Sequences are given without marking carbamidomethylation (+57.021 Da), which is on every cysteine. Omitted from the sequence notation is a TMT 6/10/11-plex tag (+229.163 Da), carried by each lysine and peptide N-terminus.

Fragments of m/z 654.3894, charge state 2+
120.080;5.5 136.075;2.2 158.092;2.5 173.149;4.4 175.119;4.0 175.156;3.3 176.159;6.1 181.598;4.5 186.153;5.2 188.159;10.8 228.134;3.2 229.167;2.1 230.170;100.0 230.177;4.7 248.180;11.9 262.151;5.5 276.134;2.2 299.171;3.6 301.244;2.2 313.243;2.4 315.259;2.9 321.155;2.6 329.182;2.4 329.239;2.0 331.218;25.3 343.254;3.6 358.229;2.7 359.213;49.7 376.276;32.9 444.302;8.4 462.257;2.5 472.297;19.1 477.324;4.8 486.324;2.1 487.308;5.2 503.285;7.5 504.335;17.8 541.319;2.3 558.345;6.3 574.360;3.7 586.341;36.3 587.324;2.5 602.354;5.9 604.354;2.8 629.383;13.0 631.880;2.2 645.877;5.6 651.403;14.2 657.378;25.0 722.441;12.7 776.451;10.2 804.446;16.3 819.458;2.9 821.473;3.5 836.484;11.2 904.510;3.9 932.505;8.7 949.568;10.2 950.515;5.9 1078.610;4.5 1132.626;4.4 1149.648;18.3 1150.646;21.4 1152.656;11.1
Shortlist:
1. ELNAFQK [almost certain]
Molecular formula: C54[13C]8H100N12[15N]2O16 | Calculated monoisotopic mass: 1306.7651 Da | Intensity explained: 70% | Bonds covered: 6 of 6 | Source protein: Mitochondrial Rho GTPase 2 (Rhot2, Q7TSA0) | Position in protein: 208-214 | Protein's organism: Rattus norvegicus | Neutral mass: 1306.764 Da
Marked peaks: immonium F (120.080) | internal LN (228.134) | whole tag (230.170) | internal FQ (276.134) | internal LNA (299.171) | a1 (331.218) | b1 (359.213) | y1 (376.276) | a2 (444.302) | b2 (472.297) | y2-H2O (486.324) | y2-NH3 (487.308) | y2 (504.335) | a3 (558.345) | b3 (586.341) | a4 (629.383) | parent-NH3++ (645.877) | y3 (651.403) | b4 (657.378) | y4 (722.441) | a5 (776.451) | b5 (804.446) | y5-NH3 (819.458) | y5 (836.484) | a6 (904.510) | b6 (932.505) | y6 (949.568)

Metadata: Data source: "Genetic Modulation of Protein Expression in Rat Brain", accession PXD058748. Source species: Rattus norvegicus. Sample conditions: material: whole brain. Proteolysis was carried out with trypsin. The spectra come from Orbitrap Fusion, and fragmentation was by HCD.